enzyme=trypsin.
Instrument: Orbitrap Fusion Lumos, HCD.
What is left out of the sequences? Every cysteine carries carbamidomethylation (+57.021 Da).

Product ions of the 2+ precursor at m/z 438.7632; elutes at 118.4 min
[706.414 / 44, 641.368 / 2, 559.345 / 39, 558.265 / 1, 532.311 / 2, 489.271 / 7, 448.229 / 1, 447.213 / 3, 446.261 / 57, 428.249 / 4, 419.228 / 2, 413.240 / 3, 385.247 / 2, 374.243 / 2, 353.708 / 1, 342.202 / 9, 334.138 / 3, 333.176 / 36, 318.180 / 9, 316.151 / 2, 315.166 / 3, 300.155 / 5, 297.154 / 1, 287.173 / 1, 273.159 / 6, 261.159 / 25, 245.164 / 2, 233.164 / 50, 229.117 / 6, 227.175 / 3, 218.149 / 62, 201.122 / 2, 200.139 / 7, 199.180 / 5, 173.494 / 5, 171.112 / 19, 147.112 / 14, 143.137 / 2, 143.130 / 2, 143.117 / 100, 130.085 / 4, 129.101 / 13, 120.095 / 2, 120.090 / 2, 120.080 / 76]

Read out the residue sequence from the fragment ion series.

From precursor m/z 438.7632 and charge 2+, the neutral mass comes to 875.512 Da.

y ions read from the C-terminal end; the starting point is water plus a proton (19.018):
y1 147.112: +128.094 = K
y2 218.149: +71.037 = A
y3 333.176: +115.027 = D
y4 446.261: +113.085 = L/I
y5 559.345: +113.084 = L/I
y6 706.414: +147.069 = F
Gap between the last y ion and the whole peptide (MH+): 170.11 = a gap that fits A + V, or G + L/I (order open)

For the b series, read from the N-terminus and start from a proton (1.007):
b2 171.112: +170.105 = a gap that fits A + V, or G + L/I (order open)
b3 318.180: +147.068 = F

These singly charged ions give only part of the sequence: <170.105>FLLDAK. Mass does not tell L from I, so L stands for either.

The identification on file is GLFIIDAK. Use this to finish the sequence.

170.105: GL, 170.106 by calculation
Whole peptide: calculated 875.512 Da, measured 875.512.

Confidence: firm, 99%
Ions assigned: 143.117 a2, 120.080 imm F, 218.149 y2, 446.261 y4, 233.164 int LF-28, 706.414 y6, 559.345 y5, 333.176 y3, 261.159 int LF, 171.112 b2, 147.112 y1, 129.101 y1-18, 342.202 int IID, 318.180 b3, 489.271 int FIID, 200.139 y2-18, 229.117 int ID, 300.155 int IDA, 199.180 int II-28, 130.085 y1-17, 428.249 y4-18, 315.166 y3-18, 413.240 int IIDA, 227.175 int II, 201.122 y2-17, 374.243 int LFI, 641.368 b6-18, 316.151 y3-17, 353.708 y6^2